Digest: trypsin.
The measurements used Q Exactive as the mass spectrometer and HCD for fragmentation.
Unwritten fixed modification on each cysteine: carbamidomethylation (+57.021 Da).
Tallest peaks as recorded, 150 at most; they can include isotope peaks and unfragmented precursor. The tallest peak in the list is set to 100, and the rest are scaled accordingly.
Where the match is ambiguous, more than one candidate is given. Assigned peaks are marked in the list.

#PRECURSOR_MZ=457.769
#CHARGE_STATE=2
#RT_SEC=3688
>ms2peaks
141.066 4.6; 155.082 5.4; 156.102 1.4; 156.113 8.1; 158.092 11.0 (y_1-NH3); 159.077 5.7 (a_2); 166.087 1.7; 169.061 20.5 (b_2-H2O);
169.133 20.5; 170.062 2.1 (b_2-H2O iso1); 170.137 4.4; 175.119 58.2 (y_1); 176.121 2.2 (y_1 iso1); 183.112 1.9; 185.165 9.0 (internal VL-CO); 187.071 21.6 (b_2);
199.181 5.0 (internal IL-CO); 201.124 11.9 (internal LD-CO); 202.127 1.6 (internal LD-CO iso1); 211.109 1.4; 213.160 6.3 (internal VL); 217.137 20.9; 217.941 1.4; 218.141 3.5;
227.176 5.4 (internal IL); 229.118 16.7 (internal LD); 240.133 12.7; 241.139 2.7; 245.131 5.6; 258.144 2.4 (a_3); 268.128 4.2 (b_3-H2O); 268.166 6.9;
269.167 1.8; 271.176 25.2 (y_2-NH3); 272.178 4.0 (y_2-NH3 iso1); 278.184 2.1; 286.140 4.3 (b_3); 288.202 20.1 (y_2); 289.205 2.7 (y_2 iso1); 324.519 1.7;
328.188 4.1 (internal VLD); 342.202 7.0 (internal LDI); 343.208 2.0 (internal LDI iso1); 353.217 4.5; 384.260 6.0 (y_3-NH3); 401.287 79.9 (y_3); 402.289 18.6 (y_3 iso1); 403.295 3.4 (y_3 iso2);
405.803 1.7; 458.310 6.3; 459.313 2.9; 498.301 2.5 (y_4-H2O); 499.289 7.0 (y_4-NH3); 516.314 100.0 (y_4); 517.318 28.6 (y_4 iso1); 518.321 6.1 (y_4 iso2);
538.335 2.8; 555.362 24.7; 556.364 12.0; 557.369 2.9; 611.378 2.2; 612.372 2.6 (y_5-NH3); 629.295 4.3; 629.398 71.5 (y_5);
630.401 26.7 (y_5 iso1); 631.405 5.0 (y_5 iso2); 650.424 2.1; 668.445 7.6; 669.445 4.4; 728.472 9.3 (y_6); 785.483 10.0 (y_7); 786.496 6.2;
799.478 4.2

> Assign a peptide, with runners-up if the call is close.
EGVLDILR (high)